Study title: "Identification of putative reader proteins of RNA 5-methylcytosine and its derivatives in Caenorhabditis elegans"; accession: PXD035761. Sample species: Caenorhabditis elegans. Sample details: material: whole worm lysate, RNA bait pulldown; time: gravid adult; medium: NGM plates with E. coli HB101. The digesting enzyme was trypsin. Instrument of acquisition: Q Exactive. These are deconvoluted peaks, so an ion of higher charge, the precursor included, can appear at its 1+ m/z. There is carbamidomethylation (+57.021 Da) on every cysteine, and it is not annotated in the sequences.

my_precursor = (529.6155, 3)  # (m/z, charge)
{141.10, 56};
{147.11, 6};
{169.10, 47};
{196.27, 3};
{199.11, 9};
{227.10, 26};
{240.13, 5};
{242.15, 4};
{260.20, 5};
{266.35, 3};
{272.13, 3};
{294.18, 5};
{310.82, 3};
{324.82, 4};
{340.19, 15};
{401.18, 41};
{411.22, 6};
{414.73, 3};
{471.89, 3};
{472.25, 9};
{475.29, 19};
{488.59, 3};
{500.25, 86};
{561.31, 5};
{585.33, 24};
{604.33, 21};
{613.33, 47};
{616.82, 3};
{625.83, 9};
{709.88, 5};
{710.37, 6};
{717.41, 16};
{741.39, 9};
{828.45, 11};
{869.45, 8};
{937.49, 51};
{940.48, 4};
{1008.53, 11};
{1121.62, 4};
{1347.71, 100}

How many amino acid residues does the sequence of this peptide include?
The peptide has 14 residues.

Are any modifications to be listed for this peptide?
None to report.

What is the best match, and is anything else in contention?
APAPELAPFRDQFK
ID confidence: 0.99

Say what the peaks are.
* 141.10 = a2
* 147.11 = y1
* 169.10 = b2
* 199.11 = internal PE-CO
* 227.10 = internal PE
* 240.13 = b3
* 272.13 = internal RD
* 294.18 = y2
* 340.19 = internal PEL
* 411.22 = internal APEL
* 561.31 = y9^2
* 616.82 = y10-H2O^2
* 625.83 = y10^2
* 709.88 = y12^2
* 937.49 = y7
* 1008.53 = y8
* 1121.62 = y9
* 1347.71 = y11

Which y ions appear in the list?
y1, y2, y7, y8, y9, y10, y11 and y12.

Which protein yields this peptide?
long-chain-fatty-acid--CoA ligase (acs-4, Q20121), residues 251 to 264.